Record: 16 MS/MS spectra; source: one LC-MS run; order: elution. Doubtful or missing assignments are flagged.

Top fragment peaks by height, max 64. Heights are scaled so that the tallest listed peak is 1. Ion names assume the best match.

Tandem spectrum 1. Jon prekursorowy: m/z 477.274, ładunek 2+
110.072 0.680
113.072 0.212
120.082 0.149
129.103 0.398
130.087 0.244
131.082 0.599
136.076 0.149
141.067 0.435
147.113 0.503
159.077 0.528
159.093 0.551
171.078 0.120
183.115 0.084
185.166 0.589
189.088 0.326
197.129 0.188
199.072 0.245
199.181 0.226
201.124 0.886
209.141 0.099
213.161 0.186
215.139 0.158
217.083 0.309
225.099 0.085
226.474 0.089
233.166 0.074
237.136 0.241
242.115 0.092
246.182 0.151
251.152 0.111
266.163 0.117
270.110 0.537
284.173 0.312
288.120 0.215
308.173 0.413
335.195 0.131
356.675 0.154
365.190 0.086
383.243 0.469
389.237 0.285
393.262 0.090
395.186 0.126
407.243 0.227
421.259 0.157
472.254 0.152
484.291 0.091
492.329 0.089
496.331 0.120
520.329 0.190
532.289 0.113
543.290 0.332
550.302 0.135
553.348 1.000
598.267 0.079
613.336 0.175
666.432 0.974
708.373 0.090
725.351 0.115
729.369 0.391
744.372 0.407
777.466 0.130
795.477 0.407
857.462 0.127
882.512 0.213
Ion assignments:
* 147.11 = y1
* 246.18 = y2
* 383.24 = y3
* 496.33 = y4
* 553.35 = y5
* 666.43 = y6
* 795.48 = y7
* 882.51 = y8
* 159.08 = b2
* 288.12 = b3
* 708.37 = b7
* 129.10 = y1-H2O
* 130.09 = y1-NH3
* 777.47 = y7-H2O
* 389.24 = y7-H2O^2
* 141.07 = b2-H2O
* 270.11 = b3-H2O
* 131.08 = a2
* 189.09 = int(SE-CO)
* 199.07 = int(SE-H2O)
* 209.14 = int(HV-CO)
* 217.08 = int(SE)
* 237.14 = int(HV)
* 251.15 = int(LH)
* 308.17 = int(GLH)
* 407.24 = int(GLHV)
* 421.26 = int(LGLH)
* 110.07 = imm(H)
Potential peptides:
1. ASELGLHVK [0.99]

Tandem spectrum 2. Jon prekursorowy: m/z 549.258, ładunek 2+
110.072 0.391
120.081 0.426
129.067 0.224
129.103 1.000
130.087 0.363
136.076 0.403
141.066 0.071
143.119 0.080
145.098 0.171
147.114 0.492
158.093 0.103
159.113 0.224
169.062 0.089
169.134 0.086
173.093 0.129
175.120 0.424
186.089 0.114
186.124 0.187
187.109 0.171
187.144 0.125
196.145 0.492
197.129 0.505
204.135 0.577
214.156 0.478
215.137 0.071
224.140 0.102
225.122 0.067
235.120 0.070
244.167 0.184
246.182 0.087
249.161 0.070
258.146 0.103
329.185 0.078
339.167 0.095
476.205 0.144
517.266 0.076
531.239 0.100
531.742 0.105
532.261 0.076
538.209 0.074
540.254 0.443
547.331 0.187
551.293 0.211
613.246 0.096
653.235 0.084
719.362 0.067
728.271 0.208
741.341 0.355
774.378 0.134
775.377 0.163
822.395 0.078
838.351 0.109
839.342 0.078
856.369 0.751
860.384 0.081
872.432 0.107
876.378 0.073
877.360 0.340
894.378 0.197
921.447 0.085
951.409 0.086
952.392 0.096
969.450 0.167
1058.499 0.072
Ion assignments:
* 147.11 = y1
* 204.14 = y2
* 741.34 = y7
* 856.37 = y8
* 969.45 = y9
* 894.38 = b8
* 951.41 = b9
* 129.10 = y1-H2O
* 130.09 = y1-NH3
* 186.12 = y2-H2O
* 187.11 = y2-NH3
* 838.35 = y8-H2O
* 839.34 = y8-NH3
* 224.14 = b2-H2O
* 225.12 = b2-NH3
* 339.17 = b3-H2O
* 876.38 = b8-H2O
* 877.36 = b8-NH3
* 214.16 = a2
* 329.19 = a3
* 540.25 = precursor-H2O^2
Potential peptides:
1. QIDGTELDGK, carrying a sodium ion in place of a proton (+21.982 Da) at an undetermined site [0.90]

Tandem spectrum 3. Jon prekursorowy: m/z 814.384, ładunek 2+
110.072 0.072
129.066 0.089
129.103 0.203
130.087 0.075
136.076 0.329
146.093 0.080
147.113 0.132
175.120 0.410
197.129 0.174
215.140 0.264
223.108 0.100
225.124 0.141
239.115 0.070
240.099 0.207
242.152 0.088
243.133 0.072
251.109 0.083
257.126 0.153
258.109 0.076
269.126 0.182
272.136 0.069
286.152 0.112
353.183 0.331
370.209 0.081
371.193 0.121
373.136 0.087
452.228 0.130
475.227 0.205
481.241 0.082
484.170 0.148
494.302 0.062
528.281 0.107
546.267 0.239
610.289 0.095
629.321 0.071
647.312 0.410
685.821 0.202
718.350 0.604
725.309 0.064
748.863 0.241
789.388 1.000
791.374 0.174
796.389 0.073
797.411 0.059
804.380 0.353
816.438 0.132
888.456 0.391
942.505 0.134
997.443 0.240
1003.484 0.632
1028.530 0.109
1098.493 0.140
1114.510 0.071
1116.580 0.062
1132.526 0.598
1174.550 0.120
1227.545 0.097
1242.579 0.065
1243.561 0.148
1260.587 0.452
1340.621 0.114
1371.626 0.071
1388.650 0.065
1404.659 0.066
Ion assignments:
* 175.12 = y1
* 452.23 = y3
* 997.44 = y8
* 1098.49 = y9
* 1227.55 = y10
* 1340.62 = y11
* 748.86 = y12^2
* 286.15 = b2
* 528.28 = b4
* 629.32 = b5
* 1174.55 = b10
* 272.14 = y2-NH3
* 269.13 = b2-NH3
* 804.38 = precursor-H2O^2
* 136.08 = imm(Y)
Potential peptides:
1. ERIETPTSMEYNR via the M+2 peak [0.99]

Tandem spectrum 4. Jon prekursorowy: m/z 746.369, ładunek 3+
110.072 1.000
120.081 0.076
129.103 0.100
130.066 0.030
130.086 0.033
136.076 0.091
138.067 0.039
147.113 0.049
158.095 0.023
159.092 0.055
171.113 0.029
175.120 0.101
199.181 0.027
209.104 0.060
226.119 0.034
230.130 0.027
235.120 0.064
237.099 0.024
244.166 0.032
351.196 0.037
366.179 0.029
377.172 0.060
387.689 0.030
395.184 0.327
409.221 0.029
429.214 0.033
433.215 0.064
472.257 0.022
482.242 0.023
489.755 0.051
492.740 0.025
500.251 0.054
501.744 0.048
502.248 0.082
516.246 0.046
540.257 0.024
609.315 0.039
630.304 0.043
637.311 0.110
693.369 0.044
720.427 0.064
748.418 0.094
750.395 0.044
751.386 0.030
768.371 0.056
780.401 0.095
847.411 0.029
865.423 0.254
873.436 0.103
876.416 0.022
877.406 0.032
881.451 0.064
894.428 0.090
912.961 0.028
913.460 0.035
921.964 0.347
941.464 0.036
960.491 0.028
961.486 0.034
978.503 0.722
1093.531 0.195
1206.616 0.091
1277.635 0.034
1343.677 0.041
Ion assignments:
* 175.12 = y1
* 409.22 = y3
* 693.37 = y6
* 978.50 = y9
* 489.76 = y9^2
* 1093.53 = y10
* 1206.62 = y11
* 1343.68 = y12
* 873.44 = y16^2
* 921.96 = y17^2
* 395.18 = b3
* 894.43 = b8
* 516.25 = b9^2
* 630.30 = b11^2
* 158.10 = y1-NH3
* 960.49 = y9-H2O
* 912.96 = y17-H2O^2
* 377.17 = b3-H2O
* 876.42 = b8-H2O
* 230.13 = a2
* 209.10 = int(AH)
* 235.12 = int(HP)
* 366.18 = int(HLD)
* 429.21 = int(PPFS)
* 500.25 = int(PPFSA)
* 540.26 = int(PFSAH)
* 637.31 = int(PPFSAH)
* 110.07 = imm(H)
* 120.08 = imm(F)
* 136.08 = imm(Y)
* 159.09 = imm(W)
* 913.46 = y17-H2O^2+i
Potential peptides:
1. WAHPPFSAHLDP(+15.99)ATGNIYAR [0.35]

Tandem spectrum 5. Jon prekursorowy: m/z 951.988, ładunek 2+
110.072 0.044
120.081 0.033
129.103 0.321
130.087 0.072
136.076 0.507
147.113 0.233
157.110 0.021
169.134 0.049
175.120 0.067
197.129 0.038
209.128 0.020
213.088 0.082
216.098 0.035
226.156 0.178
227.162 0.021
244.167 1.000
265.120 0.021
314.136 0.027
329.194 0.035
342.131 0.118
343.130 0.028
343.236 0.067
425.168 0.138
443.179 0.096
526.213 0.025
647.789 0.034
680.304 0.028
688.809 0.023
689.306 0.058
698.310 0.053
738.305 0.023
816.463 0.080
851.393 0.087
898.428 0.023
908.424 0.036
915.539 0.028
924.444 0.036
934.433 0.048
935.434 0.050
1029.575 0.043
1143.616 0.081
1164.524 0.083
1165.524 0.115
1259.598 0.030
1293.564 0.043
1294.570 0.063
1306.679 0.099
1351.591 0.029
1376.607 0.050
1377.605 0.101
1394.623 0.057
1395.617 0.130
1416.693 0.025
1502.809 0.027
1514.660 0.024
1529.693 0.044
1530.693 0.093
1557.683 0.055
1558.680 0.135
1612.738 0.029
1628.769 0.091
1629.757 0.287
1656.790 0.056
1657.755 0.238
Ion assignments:
* 175.12 = y1
* 329.19 = y3
* 816.46 = y8
* 915.54 = y9
* 1029.58 = y10
* 1143.62 = y11
* 1306.68 = y12
* 1502.81 = y14
* 216.10 = b2
* 157.11 = y1-H2O
* 136.08 = imm(Y)
Potential peptides:
1. TNAGGPVYNNVSSLTVGPR [0.95]

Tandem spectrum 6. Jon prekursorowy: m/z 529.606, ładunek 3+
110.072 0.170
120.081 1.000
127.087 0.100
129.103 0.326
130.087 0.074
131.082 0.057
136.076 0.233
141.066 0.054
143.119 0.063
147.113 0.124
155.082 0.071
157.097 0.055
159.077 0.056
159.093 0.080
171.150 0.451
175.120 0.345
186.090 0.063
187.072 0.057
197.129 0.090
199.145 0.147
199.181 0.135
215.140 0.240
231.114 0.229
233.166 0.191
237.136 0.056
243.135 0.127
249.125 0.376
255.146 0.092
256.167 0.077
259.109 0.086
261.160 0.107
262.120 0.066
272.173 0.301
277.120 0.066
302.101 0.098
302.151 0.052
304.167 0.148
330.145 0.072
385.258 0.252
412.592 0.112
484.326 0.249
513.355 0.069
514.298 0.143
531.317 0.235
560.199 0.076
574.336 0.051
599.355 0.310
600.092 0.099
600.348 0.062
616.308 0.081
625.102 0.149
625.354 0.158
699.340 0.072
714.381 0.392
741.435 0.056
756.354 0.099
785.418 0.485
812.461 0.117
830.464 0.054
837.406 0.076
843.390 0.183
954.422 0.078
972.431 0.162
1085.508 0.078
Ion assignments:
* 147.11 = y1
* 261.16 = y2
* 131.08 = y2^2
* 699.34 = y6
* 756.35 = y7
* 843.39 = y8
* 972.43 = y9
* 1085.51 = y10
* 199.15 = b2
* 256.17 = b3
* 129.10 = y1-H2O
* 130.09 = y1-NH3
* 954.42 = y9-H2O
* 171.15 = a2
* 304.17 = int(GVF)
* 120.08 = imm(F)
Potential peptides:
1. VVGVFLESGT(-18.01)PEENK [0.75]
2. VVGVFLES(-18.01)GTPEENK [0.05]
Same sequence; the site is what is uncertain.

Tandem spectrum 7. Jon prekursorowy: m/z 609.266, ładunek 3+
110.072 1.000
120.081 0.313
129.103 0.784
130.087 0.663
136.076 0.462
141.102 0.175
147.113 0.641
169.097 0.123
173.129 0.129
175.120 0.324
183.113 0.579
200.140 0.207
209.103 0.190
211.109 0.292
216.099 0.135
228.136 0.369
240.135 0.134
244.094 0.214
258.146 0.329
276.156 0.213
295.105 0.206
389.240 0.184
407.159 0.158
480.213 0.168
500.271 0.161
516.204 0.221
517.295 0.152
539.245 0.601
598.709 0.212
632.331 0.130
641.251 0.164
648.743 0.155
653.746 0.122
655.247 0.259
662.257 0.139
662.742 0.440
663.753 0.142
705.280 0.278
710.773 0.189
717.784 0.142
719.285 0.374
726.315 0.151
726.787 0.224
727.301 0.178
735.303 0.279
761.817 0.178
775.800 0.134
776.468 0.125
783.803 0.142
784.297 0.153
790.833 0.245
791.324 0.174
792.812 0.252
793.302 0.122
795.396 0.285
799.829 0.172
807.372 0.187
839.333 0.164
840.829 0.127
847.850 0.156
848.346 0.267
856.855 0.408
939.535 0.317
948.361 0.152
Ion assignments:
* 147.11 = y1
* 276.16 = y2
* 389.24 = y3
* 517.30 = y4
* 632.33 = y5
* 795.40 = y6
* 948.36 = y7
* 735.30 = y12^2
* 799.83 = y13^2
* 856.86 = y14^2
* 228.14 = b2
* 129.10 = y1-H2O
* 130.09 = y1-NH3
* 258.15 = y2-H2O
* 500.27 = y4-NH3
* 726.32 = y12-H2O^2
* 726.79 = y12-NH3^2
* 790.83 = y13-H2O^2
* 791.32 = y13-NH3^2
* 847.85 = y14-H2O^2
* 848.35 = y14-NH3^2
* 211.11 = b2-NH3
* 200.14 = a2
* 407.16 = int(YDQ)
* 136.08 = imm(Y)
Potential peptides:
1. LNESTGYIDYDQLEK with a calcium ion in place of two protons (+37.947 Da) (unlocalised) [0.90]

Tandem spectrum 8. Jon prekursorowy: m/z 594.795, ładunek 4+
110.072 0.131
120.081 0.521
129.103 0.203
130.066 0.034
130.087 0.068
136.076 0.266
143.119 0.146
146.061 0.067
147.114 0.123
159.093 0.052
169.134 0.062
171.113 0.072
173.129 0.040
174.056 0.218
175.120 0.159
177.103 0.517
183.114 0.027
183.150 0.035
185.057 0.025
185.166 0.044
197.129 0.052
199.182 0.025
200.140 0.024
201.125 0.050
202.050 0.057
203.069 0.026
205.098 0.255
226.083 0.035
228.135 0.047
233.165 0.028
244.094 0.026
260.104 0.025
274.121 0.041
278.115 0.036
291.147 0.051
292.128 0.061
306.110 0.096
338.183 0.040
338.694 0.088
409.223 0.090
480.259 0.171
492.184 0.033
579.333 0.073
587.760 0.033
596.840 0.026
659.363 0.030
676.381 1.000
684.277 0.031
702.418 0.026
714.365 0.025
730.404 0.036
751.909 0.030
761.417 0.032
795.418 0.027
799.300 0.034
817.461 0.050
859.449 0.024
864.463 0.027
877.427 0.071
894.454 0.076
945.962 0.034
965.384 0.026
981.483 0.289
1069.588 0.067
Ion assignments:
* 175.12 = y1
* 409.22 = y3
* 480.26 = y4
* 730.40 = y6
* 859.45 = y7
* 1069.59 = y9
* 795.42 = y14^2
* 945.96 = y17^2
* 203.07 = b2
* 185.06 = b2-H2O
* 228.14 = int(GLG)
* 110.07 = imm(H)
* 120.08 = imm(F)
Potential peptides:
1. DSIGLGEDGPTHQPIEHLASFR [0.90]

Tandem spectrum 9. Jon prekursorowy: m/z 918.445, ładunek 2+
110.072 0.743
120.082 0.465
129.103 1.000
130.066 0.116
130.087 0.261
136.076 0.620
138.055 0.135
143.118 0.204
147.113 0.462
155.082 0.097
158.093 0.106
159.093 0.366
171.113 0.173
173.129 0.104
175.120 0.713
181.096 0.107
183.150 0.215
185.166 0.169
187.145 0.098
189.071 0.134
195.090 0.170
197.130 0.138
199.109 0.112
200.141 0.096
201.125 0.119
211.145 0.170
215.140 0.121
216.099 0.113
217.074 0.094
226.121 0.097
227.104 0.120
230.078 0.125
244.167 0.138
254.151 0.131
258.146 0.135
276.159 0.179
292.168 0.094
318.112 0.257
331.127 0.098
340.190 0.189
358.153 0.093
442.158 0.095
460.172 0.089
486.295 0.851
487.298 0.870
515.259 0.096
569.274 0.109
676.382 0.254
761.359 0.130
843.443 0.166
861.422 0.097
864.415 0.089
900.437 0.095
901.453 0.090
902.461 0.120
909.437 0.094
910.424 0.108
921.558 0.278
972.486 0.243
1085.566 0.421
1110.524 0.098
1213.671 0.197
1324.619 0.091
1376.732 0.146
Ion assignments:
* 175.12 = y1
* 843.44 = y7
* 972.49 = y8
* 1085.57 = y9
* 1213.67 = y10
* 1376.73 = y11
* 861.42 = y14^2
* 230.08 = b2
* 331.13 = b3
* 460.17 = b4
* 864.42 = b7
* 158.09 = y1-NH3
* 442.16 = b4-H2O
* 909.44 = precursor-H2O^2
* 258.15 = int(SAV)
* 120.08 = imm(F)
* 136.08 = imm(Y)
Potential peptides:
1. NN(+0.98)TEYKLETFSAVYR [0.85]
2. N(+0.98)NTEYKLETFSAVYR [0.15]
Same sequence; the site is what is uncertain.

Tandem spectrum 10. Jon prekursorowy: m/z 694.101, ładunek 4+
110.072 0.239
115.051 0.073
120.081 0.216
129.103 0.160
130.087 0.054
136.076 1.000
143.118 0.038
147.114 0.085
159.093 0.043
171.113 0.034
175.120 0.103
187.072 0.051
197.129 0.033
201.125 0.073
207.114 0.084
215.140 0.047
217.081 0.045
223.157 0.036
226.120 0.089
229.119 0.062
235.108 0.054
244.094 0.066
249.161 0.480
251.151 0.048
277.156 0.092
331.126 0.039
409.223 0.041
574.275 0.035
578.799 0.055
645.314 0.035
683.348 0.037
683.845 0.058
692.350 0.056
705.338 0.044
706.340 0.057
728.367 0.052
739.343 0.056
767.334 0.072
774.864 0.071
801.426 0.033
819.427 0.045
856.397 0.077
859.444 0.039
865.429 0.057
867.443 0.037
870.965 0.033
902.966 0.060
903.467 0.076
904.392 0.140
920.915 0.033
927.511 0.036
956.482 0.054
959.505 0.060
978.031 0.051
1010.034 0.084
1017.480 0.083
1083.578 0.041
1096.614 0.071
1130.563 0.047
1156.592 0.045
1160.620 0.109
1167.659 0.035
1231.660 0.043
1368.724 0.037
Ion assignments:
* 147.11 = y1
* 728.37 = y6
* 865.43 = y7
* 1160.62 = y10
* 1231.66 = y11
* 1368.72 = y12
* 867.44 = y15^2
* 902.97 = y16^2
* 959.51 = y17^2
* 1010.03 = y18^2
* 1083.58 = y19^2
* 277.16 = b2
* 129.10 = y1-H2O
* 130.09 = y1-NH3
* 1096.61 = y10-CH4SO
* 1167.66 = y11-CH4SO
* 801.43 = y14-NH3^2
* 870.97 = y16-CH4SO^2
* 927.51 = y17-CH4SO^2
* 978.03 = y18-CH4SO^2
* 249.16 = a2
* 115.05 = int(GG)
* 143.12 = int(LG-CO)
* 171.11 = int(LG)
* 187.07 = int(GE)
* 197.13 = int(PV)
* 201.13 = int(DL-CO)
* 207.11 = int(SF-CO)
* 215.14 = int(TL)
* 223.16 = int(LH-CO)
* 229.12 = int(DL)
* 235.11 = int(SF)
* 244.09 = int(GGE)
* 251.15 = int(LH)
* 331.13 = int(GGES)
* 110.07 = imm(H)
* 120.08 = imm(F)
* 136.08 = imm(Y)
* 903.47 = y16^2+i
Potential peptides:
1. YLGGESFTLADLHHAPVVHYLM(+15.99)GTK via the M+1 peak [0.99]

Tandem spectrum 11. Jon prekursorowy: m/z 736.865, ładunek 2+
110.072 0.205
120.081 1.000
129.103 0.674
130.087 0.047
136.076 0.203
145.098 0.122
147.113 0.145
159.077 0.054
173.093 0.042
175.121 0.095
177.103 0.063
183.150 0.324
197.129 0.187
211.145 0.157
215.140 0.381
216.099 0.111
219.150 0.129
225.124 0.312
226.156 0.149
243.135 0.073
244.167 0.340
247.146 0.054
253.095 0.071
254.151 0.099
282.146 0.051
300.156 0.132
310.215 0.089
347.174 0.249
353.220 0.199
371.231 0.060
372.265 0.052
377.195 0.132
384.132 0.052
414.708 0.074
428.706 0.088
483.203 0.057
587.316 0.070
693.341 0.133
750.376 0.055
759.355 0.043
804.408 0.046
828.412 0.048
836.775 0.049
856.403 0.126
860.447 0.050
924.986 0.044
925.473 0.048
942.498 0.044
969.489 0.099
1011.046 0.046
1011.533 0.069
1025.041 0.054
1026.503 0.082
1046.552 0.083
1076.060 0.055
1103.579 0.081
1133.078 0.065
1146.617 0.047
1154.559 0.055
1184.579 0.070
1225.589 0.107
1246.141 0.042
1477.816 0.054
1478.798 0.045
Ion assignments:
* 175.12 = y1
* 587.32 = y5
* 750.38 = y6
* 1026.50 = y8
* 1154.56 = y10
* 1225.59 = y11
* 247.15 = b2
* 219.15 = a2
* 347.17 = int(AGAF)
* 120.08 = imm(F)
* 136.08 = imm(Y)
Potential peptides:
1. FVAGAFEYPLSDR via the M+1 peak [0.75]

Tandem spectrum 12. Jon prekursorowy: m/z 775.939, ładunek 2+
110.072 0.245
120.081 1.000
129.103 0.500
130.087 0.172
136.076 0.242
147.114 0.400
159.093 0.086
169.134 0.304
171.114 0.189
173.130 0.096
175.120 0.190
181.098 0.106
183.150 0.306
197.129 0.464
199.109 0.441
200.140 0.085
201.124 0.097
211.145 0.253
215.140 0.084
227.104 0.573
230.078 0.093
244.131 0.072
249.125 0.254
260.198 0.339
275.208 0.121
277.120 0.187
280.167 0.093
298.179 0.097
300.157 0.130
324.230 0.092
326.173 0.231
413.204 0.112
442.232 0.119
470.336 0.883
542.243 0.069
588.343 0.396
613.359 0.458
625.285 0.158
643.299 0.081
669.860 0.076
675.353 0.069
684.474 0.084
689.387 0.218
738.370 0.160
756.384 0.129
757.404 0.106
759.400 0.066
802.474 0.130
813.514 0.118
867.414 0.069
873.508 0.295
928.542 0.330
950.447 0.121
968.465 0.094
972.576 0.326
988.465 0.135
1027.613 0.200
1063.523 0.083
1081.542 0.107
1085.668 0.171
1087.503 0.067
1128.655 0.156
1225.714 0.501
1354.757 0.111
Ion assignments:
* 147.11 = y1
* 260.20 = y2
* 470.34 = y4
* 684.47 = y6
* 813.51 = y7
* 928.54 = y8
* 1027.61 = y9
* 1128.66 = y10
* 1225.71 = y11
* 613.36 = y11^2
* 1354.76 = y12
* 197.13 = b2
* 326.17 = b3
* 738.37 = b7
* 867.41 = b8
* 968.47 = b9
* 1081.54 = b10
* 129.10 = y1-H2O
* 130.09 = y1-NH3
* 950.45 = b9-H2O
* 169.13 = a2
* 298.18 = a3
* 324.23 = int(IPI)
* 413.20 = int(PTVD)
* 643.30 = int(PTVDET)
Potential peptides:
1. VPEPTVDETIPILK [0.75]

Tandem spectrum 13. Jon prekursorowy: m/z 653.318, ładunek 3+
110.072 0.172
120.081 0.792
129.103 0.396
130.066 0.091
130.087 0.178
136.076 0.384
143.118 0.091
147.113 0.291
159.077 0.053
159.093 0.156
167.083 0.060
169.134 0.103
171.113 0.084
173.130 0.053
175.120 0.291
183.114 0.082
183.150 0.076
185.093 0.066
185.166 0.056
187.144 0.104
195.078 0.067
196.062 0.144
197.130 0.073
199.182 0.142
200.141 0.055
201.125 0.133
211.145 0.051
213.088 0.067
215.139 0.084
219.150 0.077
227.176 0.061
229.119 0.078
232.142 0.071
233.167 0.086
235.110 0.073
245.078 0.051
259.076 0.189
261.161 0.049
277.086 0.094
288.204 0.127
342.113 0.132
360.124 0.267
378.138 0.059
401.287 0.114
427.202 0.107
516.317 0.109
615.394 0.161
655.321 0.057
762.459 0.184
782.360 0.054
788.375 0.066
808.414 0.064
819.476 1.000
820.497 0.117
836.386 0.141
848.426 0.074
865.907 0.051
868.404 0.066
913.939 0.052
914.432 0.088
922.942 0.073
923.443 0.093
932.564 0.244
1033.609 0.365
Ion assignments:
* 147.11 = y1
* 808.41 = y7
* 865.91 = y15^2
* 922.94 = y16^2
* 129.10 = y1-H2O
* 130.09 = y1-NH3
* 913.94 = y16-H2O^2
* 914.43 = y16-NH3^2
* 200.14 = a2
* 120.08 = imm(F)
* 923.44 = y16^2+i
Potential peptides:
1. INDEVLLLSDGNLEFTK with a calcium ion in place of two protons (+37.947 Da); the site is not settled [0.25]

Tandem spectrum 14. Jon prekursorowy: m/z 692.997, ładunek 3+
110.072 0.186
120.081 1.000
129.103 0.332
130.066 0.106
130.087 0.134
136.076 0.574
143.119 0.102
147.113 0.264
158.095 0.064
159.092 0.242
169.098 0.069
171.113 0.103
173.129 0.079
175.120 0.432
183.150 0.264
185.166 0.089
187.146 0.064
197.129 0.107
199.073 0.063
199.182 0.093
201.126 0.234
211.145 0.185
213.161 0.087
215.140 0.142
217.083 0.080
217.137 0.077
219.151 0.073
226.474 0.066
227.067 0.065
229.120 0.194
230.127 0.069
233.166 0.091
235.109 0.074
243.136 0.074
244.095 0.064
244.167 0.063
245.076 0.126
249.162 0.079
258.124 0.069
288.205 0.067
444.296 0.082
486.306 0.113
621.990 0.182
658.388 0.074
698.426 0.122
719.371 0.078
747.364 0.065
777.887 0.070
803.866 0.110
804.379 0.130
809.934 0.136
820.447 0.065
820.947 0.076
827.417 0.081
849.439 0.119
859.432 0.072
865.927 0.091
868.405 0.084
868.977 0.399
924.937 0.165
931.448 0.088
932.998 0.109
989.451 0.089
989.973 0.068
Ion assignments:
* 175.12 = y1
* 486.31 = y4
* 849.44 = y7
* 803.87 = y14^2
* 868.41 = y15^2
* 924.94 = y16^2
* 989.45 = y17^2
* 229.12 = b2
* 158.10 = y1-NH3
* 201.13 = a2
* 120.08 = imm(F)
Potential peptides:
1. VEIESLFDGTDFSEPLTR plus a sodium ion in place of a proton (+21.982 Da), site not determined [0.40]

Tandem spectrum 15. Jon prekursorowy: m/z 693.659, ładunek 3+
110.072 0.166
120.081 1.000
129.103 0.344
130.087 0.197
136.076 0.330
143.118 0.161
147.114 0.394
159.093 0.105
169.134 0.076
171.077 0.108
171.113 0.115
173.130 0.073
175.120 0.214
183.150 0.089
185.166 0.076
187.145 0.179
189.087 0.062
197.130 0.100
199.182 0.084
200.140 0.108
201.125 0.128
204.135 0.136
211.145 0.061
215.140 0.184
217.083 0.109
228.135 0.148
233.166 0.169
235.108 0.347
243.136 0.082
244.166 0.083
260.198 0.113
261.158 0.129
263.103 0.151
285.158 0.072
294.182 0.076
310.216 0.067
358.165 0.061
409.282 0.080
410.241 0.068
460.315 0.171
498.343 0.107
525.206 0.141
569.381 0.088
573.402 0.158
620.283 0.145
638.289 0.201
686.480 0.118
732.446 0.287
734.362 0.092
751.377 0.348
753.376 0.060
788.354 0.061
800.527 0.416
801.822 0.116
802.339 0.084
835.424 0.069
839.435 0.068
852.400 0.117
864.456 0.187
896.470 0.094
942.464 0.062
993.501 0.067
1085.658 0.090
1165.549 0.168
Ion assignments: -
Potential peptides: unidentified

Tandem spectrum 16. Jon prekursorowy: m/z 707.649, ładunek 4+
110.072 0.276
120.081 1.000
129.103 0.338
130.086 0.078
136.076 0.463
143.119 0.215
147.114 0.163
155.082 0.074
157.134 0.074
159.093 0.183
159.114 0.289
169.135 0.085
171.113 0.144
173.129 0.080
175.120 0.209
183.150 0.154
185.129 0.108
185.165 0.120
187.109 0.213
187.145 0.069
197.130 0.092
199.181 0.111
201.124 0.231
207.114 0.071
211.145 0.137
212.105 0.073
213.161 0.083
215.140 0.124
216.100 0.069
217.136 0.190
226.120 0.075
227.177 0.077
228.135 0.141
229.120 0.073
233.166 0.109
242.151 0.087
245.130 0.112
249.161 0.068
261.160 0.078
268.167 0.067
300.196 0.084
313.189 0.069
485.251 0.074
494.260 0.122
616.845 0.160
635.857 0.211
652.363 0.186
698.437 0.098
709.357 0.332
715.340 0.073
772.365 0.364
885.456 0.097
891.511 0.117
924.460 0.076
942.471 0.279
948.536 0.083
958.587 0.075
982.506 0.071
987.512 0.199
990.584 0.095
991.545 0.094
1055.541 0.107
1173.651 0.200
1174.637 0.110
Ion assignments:
* 175.12 = y1
* 485.25 = y3
* 715.34 = y5
* 772.37 = y6
* 885.46 = y7
* 942.47 = y8
* 187.11 = b2
* 300.20 = b3
* 891.51 = b9
* 990.58 = b10
* 616.85 = b12^2
* 652.36 = b13^2
* 924.46 = y8-H2O
* 159.11 = a2
* 143.12 = int(VA-CO)
* 157.13 = int(AL-CO)
* 171.11 = int(VA)
* 185.13 = int(AL)
* 185.17 = int(VL-CO)
* 199.18 = int(LI-CO)
* 213.16 = int(VL)
* 227.18 = int(LI)
* 228.14 = int(GLG)
* 242.15 = int(AIG)
* 313.19 = int(QAL)
* 110.07 = imm(H)
* 120.08 = imm(F)
* 136.08 = imm(Y)
Potential peptides:
1. SVLVVAHNAVNQALIATAIGLGTEYFR [0.90]

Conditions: The proteins were cleaved with trypsin. The peptide ions were fragmented by HCD.